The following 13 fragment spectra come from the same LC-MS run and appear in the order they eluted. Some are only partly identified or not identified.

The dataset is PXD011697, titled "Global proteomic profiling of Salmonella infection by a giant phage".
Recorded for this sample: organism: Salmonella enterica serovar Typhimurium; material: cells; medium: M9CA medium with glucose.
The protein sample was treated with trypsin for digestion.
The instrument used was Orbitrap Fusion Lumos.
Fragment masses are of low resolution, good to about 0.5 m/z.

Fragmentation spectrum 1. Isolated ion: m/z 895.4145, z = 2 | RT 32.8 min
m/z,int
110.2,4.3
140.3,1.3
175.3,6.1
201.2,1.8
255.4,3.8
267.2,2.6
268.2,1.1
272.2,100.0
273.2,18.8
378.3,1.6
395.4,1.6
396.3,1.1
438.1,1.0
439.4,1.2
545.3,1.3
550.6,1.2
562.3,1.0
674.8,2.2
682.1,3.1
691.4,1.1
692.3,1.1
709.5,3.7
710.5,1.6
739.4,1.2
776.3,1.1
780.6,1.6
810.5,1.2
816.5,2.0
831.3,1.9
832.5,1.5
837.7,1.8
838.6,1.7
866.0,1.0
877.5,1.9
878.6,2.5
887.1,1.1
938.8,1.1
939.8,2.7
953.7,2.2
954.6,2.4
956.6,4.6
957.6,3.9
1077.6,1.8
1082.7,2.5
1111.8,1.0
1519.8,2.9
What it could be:
1) EAIEHEKHHYEDPR 99%
Explained peaks: 175.3 is y1, 272.2 is y2, 816.5 is y6, 953.7 is y7, 674.8 is y10^2+, 709.5 is b6, 255.4 is y2-17, 956.6 is b8-18, 110.2 is H immonium, 710.5 is b6 iso1

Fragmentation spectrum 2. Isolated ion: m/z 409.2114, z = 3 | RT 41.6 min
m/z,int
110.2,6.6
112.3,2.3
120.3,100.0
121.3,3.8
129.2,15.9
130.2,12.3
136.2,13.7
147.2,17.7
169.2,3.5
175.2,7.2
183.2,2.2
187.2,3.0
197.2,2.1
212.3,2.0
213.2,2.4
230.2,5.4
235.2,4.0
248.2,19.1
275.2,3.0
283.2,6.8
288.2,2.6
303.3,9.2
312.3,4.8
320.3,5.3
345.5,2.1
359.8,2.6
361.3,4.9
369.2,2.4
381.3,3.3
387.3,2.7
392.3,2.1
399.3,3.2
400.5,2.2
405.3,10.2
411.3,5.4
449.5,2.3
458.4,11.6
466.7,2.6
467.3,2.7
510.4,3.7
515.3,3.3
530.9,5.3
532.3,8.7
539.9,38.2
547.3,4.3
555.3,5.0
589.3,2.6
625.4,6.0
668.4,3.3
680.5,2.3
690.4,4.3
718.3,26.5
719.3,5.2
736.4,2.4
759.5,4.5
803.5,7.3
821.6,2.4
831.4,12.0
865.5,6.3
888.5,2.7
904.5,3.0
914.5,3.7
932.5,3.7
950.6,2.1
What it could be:
1) FYRPDGEITK 99%
Explained peaks: 147.2 is y1, 248.2 is y2, 361.3 is y3, 759.5 is y7, 458.4 is y8^2+, 539.9 is y9^2+, 467.3 is b3, 736.4 is b6, 865.5 is b7, 129.2 is y1-18, 230.2 is y2-18, 718.3 is b6-18, 120.3 is F immonium, 136.2 is Y immonium, 719.3 is b6-18 iso1

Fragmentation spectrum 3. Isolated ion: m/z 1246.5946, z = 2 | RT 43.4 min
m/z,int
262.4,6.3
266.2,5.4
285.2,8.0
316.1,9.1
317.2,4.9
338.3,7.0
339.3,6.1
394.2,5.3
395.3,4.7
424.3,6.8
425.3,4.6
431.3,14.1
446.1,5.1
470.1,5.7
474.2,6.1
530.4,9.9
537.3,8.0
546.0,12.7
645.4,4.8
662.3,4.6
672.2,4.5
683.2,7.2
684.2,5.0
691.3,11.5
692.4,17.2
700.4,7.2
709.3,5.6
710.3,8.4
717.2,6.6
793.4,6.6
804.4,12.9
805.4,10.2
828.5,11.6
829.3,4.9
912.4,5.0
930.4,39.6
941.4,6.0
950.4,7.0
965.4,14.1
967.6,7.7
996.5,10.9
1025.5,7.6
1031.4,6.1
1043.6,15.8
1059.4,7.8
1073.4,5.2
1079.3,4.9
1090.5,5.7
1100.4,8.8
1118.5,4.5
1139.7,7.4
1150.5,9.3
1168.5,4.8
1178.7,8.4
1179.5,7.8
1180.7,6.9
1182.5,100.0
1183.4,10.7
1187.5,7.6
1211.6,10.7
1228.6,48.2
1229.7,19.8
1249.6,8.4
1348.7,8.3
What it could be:
1) ATVGYAHQHNVAVIM[Oxidation]SNHDFHK 90%
Explained peaks: 431.3 is y3, 546.0 is y4, 1031.4 is y8, 1211.6 is y21^2+, 700.4 is b7, 828.5 is b8, 965.4 is b9, 1178.7 is b11, 1249.6 is b12, 1348.7 is b13, 266.2 is y2-18, 474.2 is b5-18, 1150.5 is a11, 829.3 is b8 iso1, 1179.5 is b11 iso1

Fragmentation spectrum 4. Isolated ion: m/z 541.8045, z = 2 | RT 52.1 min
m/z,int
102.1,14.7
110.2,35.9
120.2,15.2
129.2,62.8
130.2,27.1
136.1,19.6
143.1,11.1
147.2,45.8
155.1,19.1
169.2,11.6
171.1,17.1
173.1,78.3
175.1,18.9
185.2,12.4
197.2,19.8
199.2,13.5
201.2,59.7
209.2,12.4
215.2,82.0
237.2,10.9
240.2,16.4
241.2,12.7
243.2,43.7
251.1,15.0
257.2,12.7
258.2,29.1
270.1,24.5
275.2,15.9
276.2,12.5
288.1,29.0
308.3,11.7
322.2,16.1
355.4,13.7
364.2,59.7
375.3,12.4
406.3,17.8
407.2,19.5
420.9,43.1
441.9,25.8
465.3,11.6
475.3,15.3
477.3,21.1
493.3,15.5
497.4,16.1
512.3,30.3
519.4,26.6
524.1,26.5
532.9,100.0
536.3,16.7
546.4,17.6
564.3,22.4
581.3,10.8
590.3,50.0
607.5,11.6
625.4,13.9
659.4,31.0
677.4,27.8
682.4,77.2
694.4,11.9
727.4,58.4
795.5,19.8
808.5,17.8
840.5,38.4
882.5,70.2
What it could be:
1) EILHALMQK 99%
Explained peaks: 147.2 is y1, 275.2 is y2, 406.3 is y3, 519.4 is y4, 590.3 is y5, 727.4 is y6, 364.2 is y6^2+, 840.5 is y7, 420.9 is y7^2+, 477.3 is y8^2+, 243.2 is b2, 493.3 is b4, 564.3 is b5, 677.4 is b6, 808.5 is b7, 129.2 is y1-18, 257.2 is y2-18, 258.2 is y2-17, 475.3 is b4-18, 546.4 is b5-18, 659.4 is b6-18, 102.1 is a1, 215.2 is a2, 532.9 is parent-18^2+, 110.2 is H immonium

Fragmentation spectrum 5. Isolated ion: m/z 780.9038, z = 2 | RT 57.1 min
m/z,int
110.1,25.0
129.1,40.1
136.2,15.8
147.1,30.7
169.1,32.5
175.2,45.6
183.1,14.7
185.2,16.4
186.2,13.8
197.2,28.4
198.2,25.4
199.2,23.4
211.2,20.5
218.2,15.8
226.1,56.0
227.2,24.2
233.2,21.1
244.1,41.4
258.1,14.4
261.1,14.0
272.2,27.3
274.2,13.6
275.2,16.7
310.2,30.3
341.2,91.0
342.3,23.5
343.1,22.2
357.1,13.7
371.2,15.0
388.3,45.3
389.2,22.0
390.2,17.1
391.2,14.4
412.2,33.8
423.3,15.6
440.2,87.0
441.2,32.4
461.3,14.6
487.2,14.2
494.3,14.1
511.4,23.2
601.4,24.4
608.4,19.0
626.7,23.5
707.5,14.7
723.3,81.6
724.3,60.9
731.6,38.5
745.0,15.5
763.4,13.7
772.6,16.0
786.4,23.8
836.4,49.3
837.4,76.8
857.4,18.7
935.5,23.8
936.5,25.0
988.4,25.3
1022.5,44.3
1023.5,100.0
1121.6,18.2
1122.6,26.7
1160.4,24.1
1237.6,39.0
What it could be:
1) VPQDVSVIGYDNVR 99%
Explained peaks: 175.2 is y1, 274.2 is y2, 388.3 is y3, 723.3 is y6, 836.4 is y7, 935.5 is y8, 1022.5 is y9, 1121.6 is y10, 731.6 is y13^2+, 197.2 is b2, 440.2 is b4, 371.2 is y3-17, 608.4 is b6-18, 707.5 is b7-18, 169.1 is a2, 412.2 is a4, 136.2 is Y immonium, 441.2 is b4 iso1

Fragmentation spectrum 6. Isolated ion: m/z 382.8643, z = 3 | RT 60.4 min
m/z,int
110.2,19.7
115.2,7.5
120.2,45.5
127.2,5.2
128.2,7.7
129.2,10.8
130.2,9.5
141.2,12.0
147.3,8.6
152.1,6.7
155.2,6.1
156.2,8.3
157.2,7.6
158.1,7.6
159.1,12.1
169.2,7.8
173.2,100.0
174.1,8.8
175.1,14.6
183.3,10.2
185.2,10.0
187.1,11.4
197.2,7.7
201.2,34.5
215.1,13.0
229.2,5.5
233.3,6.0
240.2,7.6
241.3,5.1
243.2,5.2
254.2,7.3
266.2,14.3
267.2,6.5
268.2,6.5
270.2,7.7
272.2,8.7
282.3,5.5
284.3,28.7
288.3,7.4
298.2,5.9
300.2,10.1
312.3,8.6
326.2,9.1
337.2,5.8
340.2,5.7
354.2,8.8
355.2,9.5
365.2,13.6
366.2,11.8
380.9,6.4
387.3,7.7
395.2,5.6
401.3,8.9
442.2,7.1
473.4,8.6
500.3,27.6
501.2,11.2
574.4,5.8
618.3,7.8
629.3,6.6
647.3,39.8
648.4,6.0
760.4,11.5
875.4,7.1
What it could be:
1) SLADIFSEHK 99%
Explained peaks: 147.3 is y1, 284.3 is y2, 760.4 is y6, 380.9 is y6^2+, 875.4 is y7, 354.2 is y9^3+, 201.2 is b2, 272.2 is b3, 387.3 is b4, 129.2 is y1-18, 266.2 is y2-18, 395.2 is y3-18, 173.2 is a2, 500.3 is y4 or b5, 647.3 is y5 or b6, 110.2 is H immonium, 120.2 is F immonium

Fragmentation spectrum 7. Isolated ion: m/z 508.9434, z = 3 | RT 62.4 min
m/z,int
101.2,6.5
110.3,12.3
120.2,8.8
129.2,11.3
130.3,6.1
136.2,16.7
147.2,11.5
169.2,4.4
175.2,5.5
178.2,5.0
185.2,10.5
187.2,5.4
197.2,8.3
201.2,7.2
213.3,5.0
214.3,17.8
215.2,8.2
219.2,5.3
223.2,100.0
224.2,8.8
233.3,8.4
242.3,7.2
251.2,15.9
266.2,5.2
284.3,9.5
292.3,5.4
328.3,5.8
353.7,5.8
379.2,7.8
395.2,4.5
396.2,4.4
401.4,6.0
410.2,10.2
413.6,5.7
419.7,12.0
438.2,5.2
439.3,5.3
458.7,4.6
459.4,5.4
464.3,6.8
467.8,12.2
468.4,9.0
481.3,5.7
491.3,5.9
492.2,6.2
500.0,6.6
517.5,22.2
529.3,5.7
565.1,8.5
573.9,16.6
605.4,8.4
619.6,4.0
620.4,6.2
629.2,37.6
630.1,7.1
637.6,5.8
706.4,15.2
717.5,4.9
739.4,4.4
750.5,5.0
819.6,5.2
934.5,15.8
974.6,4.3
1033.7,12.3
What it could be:
1) SYQIVDITHAIHK 99%
Explained peaks: 147.2 is y1, 284.3 is y2, 468.4 is y4, 605.4 is y5, 934.5 is y8, 467.8 is y8^2+, 1033.7 is y9, 517.5 is y9^2+, 573.9 is y10^2+, 251.2 is b2, 379.2 is b3, 492.2 is b4, 529.3 is b9^2+, 129.2 is y1-18, 266.2 is y2-18, 223.2 is a2, 464.3 is a4, 410.2 is y7^2+ or b7^2+, 565.1 is b10^2+ or y10-18^2+, 629.2 is y11-18^2+ or y11-17^2+, 706.4 is y6 or b6, 110.3 is H immonium, 136.2 is Y immonium

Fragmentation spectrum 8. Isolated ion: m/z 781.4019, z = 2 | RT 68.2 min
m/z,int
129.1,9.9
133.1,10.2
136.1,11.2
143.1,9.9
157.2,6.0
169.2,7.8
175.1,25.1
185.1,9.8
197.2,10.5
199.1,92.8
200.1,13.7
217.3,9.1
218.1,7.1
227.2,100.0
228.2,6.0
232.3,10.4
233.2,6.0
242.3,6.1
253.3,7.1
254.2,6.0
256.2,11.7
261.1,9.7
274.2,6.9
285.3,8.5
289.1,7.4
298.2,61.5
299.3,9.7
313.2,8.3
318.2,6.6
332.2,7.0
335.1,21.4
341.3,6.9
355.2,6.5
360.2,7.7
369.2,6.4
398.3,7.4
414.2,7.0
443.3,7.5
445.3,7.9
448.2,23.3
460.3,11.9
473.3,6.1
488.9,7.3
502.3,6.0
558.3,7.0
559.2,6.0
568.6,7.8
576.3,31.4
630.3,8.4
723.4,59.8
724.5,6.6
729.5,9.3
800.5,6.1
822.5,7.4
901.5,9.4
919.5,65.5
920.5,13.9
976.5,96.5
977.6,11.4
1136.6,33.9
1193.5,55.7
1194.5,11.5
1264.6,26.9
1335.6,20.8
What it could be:
1) LLAAGC[Carbamidomethyl]GPVFQLC[Carbamidomethyl]R 99%
Explained peaks: 175.1 is y1, 335.1 is y2, 448.2 is y3, 576.3 is y4, 723.4 is y5, 822.5 is y6, 919.5 is y7, 460.3 is y7^2+, 976.5 is y8, 488.9 is y8^2+, 1136.6 is y9, 1193.5 is y10, 1264.6 is y11, 1335.6 is y12, 227.2 is b2, 298.2 is b3, 369.2 is b4, 157.2 is y1-18, 318.2 is y2-17, 901.5 is y7-18, 199.1 is a2, 341.3 is a4, 398.3 is a5, 724.5 is y5 iso1, 920.5 is y7 iso1, 977.6 is y8 iso1, 1194.5 is y10 iso1

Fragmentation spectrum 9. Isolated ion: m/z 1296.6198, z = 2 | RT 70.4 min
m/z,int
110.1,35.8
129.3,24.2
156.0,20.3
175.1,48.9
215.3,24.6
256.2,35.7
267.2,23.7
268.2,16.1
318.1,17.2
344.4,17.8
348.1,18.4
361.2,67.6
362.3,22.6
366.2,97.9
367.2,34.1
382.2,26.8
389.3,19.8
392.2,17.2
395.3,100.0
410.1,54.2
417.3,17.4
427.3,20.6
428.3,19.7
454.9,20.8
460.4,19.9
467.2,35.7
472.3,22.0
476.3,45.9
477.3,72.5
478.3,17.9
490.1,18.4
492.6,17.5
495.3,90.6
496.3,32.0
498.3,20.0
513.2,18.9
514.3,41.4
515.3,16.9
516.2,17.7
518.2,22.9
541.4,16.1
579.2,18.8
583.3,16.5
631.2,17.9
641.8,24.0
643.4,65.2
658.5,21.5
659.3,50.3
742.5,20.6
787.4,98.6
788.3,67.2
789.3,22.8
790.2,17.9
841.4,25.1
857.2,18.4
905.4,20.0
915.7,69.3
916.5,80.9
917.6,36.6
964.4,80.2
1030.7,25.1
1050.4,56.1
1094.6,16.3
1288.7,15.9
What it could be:
1) LDHEPSAEEIAEQLDKPVDDVSR 90%
Explained peaks: 175.1 is y1, 361.2 is y3, 476.3 is y4, 787.4 is y7, 915.7 is y8, 1030.7 is y9, 366.2 is b3, 495.3 is b4, 348.1 is b3-18, 467.2 is a4, 110.1 is H immonium, 362.3 is y3 iso1, 367.2 is b3 iso1, 496.3 is b4 iso1

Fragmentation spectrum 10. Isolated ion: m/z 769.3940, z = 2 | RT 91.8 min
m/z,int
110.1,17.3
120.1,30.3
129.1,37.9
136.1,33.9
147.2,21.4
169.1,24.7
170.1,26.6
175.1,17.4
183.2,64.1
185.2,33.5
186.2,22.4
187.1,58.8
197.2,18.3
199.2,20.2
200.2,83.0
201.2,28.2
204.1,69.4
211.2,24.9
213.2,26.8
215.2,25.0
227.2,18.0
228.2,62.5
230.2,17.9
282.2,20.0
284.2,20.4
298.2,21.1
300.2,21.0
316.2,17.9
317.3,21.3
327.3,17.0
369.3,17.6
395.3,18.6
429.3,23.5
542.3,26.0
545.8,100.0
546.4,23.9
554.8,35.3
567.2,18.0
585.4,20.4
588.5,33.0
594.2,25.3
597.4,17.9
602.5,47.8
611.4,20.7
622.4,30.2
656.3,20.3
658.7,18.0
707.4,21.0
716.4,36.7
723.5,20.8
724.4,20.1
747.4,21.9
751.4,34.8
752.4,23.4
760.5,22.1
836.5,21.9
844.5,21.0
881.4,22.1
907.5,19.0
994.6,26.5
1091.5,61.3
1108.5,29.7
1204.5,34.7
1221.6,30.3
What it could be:
1) QVSAELHLDDILNA 90%
Explained peaks: 204.1 is y2, 317.3 is y3, 228.2 is b2, 1108.5 is b10, 554.8 is b10^2+, 1221.6 is b11, 187.1 is y2-17, 300.2 is y3-17, 211.2 is b2-17, 298.2 is b3-17, 369.3 is b4-17, 747.4 is b7-18, 1091.5 is b10-17, 200.2 is a2, 611.4 is b6-17 or b11^2+, 760.5 is parent-18^2+, 110.1 is H immonium

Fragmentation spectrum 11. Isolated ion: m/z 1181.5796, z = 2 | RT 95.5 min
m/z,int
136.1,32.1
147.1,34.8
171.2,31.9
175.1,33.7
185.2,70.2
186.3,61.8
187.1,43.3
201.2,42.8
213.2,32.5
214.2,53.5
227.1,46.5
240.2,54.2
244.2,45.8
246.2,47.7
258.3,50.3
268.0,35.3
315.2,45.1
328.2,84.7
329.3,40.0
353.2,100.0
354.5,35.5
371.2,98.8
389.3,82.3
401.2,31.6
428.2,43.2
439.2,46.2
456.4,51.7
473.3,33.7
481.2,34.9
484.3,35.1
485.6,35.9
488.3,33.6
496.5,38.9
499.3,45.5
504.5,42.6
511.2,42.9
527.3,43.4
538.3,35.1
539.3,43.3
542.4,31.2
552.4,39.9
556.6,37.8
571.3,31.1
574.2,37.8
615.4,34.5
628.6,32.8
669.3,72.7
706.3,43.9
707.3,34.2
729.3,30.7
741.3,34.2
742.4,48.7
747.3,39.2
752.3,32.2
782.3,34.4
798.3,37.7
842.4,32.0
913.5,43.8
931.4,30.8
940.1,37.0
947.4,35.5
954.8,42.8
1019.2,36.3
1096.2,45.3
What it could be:
1) AVSLINAMEPEMEKLSDDELK 98%
Explained peaks: 147.1 is y1, 389.3 is y3, 504.5 is y4, 706.3 is y6, 947.4 is y8, 940.1 is y16^2+, 171.2 is b2, 258.3 is b3, 371.2 is b4, 484.3 is b5, 669.3 is b7, 240.2 is b3-18

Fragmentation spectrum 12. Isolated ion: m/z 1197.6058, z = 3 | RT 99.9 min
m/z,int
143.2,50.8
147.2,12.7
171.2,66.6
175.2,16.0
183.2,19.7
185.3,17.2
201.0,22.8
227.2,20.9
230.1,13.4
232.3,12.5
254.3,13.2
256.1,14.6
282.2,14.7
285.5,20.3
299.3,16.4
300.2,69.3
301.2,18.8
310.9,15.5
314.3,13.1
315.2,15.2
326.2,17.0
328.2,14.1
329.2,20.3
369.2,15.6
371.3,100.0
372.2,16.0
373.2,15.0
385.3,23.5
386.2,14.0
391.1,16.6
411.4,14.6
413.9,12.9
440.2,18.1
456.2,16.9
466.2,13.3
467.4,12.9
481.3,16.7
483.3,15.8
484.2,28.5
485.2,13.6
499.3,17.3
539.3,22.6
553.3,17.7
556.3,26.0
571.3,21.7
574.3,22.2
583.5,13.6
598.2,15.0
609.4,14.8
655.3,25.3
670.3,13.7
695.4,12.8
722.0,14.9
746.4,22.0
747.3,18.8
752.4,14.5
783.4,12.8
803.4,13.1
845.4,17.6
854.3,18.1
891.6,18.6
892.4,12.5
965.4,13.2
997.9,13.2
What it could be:
1) AVEAINAGQEAVVVLDQTPFYAESGGQVGDKGELK isolated at M+1 80%
2) AVEAIDAGQEAVVVLDQTPFYAESGGQVGDKGELK 10%
The fragments do not clearly separate these candidates.
Explained peaks, assuming the first: 147.2 is y1, 574.3 is y5, 746.4 is y7, 845.4 is y8, 891.6 is y17^2+, 171.2 is b2, 300.2 is b3, 371.3 is b4, 484.2 is b5, 598.2 is b6, 556.3 is y5-18, 466.2 is b5-18, 965.4 is b10-18, 143.2 is a2, 456.2 is a5, 372.2 is b4 iso1

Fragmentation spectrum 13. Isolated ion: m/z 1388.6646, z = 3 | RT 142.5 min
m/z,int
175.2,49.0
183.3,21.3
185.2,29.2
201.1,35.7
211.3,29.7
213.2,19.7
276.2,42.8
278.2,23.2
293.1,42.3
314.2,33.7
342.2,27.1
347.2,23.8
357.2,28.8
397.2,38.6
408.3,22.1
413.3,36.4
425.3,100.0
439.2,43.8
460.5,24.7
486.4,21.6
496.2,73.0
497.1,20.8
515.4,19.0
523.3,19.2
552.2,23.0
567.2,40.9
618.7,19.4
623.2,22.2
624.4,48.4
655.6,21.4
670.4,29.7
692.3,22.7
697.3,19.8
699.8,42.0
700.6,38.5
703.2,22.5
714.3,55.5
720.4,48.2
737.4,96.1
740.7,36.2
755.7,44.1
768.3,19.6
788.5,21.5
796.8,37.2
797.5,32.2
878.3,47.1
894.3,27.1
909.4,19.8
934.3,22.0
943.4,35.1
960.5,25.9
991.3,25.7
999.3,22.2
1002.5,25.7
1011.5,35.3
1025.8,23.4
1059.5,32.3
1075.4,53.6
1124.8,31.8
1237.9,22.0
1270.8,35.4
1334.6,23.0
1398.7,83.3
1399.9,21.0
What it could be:
1) NYFAQLNGQDVNDLYELVLAEVEQPLLDM[Oxidation]VM[Oxidation]QYTR 90%
Explained peaks: 175.2 is y1, 276.2 is y2, 439.2 is y3, 567.2 is y4, 714.3 is y5, 960.5 is y7, 1075.4 is y8, 1398.7 is y11, 278.2 is b2, 425.3 is b3, 213.2 is b3^2+, 496.2 is b4, 624.4 is b5, 737.4 is b6, 697.3 is y5-17, 408.3 is b3-17, 397.2 is a3, 1334.6 is y22-17^2+ or y22-18^2+, 497.1 is b4 iso1, 1399.9 is y11 iso1